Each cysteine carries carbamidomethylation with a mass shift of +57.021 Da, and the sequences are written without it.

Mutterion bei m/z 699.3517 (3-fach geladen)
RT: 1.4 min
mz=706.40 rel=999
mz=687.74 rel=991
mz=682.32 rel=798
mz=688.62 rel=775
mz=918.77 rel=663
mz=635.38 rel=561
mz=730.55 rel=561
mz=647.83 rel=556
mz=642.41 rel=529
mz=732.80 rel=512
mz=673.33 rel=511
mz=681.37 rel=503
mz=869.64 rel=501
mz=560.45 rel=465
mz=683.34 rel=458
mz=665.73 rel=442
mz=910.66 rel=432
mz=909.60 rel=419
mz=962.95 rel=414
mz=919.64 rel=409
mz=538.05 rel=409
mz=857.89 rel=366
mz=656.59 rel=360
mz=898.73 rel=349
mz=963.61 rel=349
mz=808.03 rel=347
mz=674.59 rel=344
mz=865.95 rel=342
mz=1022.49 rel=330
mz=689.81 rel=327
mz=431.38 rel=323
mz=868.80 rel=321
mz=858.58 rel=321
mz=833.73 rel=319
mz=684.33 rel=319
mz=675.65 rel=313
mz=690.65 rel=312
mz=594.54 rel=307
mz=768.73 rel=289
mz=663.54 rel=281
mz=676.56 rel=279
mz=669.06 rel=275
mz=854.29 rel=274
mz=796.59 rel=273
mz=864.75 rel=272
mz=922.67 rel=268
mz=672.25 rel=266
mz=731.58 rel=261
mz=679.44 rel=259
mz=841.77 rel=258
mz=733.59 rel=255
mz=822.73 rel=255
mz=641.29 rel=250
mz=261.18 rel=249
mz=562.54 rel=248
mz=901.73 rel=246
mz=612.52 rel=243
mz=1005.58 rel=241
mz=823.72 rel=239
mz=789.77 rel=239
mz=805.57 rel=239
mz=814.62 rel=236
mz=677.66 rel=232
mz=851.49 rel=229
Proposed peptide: EFLENYLLTDQGLEAVNK
Match probability: 99%
Theoretical neutral mass: 2095.0474 Da
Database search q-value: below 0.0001
Measured neutral mass: 2095.033 Da
Ions assigned:
ion	m/z
b16^2	918.77
y7	730.55
y13^2	732.80
y6	673.33
y5	560.45
y16^2	910.66
b7	909.60
y10^2	538.05
b8	1022.49
y4	431.38
y8	858.58
b14^2	833.73
y11^2	594.54
y15^2	854.29
b6	796.59
y7 M+1	731.58
y2	261.18
b9^2	562.54
y16-H2O^2	901.73
b8-NH3	1005.58
y14^2	789.77

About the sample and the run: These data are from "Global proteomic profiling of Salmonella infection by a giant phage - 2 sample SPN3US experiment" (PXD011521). Protease for the digest: trypsin. The data come from LTQ Orbitrap Velos. Fragments were measured at unit resolution, so match them within 0.5 m/z.